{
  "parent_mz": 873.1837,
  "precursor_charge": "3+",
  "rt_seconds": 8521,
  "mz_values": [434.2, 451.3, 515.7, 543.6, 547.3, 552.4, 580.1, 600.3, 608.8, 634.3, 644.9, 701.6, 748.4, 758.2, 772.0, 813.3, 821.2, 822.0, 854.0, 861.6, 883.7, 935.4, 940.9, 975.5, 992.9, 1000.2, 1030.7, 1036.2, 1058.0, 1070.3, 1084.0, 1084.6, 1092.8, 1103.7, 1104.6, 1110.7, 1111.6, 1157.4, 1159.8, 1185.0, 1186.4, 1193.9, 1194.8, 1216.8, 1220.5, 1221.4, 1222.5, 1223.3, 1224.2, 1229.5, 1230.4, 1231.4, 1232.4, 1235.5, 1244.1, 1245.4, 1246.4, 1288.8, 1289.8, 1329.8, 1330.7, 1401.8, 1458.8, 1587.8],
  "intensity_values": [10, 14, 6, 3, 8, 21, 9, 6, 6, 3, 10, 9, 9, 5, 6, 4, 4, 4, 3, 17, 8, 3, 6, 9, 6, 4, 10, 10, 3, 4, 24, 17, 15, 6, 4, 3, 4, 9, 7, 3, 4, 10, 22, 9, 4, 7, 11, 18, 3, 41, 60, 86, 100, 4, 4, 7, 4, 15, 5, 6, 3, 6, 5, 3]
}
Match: (+304.21)-EISNLNQLIEEFK(+304.21)K(+304.21) (99%)
Modified residues: a TMTpro tag on the N-terminus, a TMTpro tag on K13 and a TMTpro tag on K14; Theoretical neutral mass: 2616.5308 Da; Cleavages seen: 13 of 13; Species: Homo sapiens; Residues whose order the peaks leave open: none
Fragment assignments:
- b13++ or y13-H2O++, 1084.0
- b7++, 552.4
- b5, 861.6
- y5, 1288.8
- y13++, 1092.8
- y1, 451.3
- y12++, 1036.2
- b1, 434.2
- y3, 1030.7
- y5++, 644.9
- b4, 748.4
- b6, 975.5
- y6++, 701.6
- b8, 1216.8
- y2, 883.7
- b2, 547.3
- y4, 1159.8
- b9, 1329.8
- y6, 1401.8
- b7, 1103.7
- y11++, 992.9
- b8++, 608.8
- b10, 1458.8
- y7++, 758.2
- y5 13C, 1289.8
- y8++, 822.0
- b7 13C, 1104.6
- b9 13C, 1330.7
- b3, 634.3
- b11, 1587.8

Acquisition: The sample comes from Homo sapiens. Conditions of this sample: strain: HEK293A; material: cells; extract: streptavidin pulldown of biotinylated proteins; multiplexed conditions: Galphaq(Q209L)-TurboID, Galphaq(wild type)-TurboID, TurboID-CaaX control. Proteins were cut into peptides with trypsin. Spectra were acquired by CID fragmentation; the instrument was Orbitrap Fusion. Fragments were measured at unit resolution, so match them within 0.5 m/z.